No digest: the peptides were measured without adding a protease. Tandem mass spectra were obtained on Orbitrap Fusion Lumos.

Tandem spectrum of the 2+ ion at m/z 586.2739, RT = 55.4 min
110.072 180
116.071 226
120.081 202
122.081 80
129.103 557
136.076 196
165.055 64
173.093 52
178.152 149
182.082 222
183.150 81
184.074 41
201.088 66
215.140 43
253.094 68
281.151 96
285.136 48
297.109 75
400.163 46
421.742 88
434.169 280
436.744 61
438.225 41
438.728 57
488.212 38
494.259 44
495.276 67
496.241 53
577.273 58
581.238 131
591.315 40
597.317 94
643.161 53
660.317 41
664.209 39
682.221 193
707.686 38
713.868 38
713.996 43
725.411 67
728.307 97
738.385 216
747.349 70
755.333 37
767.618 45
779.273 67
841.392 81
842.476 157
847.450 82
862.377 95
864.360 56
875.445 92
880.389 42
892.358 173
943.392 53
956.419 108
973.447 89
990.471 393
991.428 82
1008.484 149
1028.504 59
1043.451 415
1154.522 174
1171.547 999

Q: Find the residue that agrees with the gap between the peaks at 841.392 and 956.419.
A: The step is 115.027; aspartate (D) has residue mass 115.027 and matches it.

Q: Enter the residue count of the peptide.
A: The peptide has 9 residues.

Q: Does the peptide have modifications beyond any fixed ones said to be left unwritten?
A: No modification to report.

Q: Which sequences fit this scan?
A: KSDLFFHDY (prob. 99%)

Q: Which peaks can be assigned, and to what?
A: 182.082 (y1); 297.109 (y2); 434.169 (y3); 581.238 (y4); 728.307 (y5); 841.392 (y6); 956.419 (y7); 1043.451 (y8); 591.315 (b5); 738.385 (b6); 875.445 (b7); 438.225 (b7++); 990.471 (b8); 973.447 (b8-NH3); 847.450 (a7); 577.273 (p-H2O++); 1171.547 (p); 400.163 (internal-FHD); 110.072 (imm(H)); 120.081 (imm(F)); 136.076 (imm(Y))

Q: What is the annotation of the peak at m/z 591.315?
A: m/z 591.315 = b5; the first 5 residues (KSDLF), charge 1+.

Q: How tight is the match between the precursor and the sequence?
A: Compared with the calculated m/z (586.2746), the error amounts to -1.1 ppm.

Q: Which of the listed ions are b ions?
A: b5, b6, b7 and b8.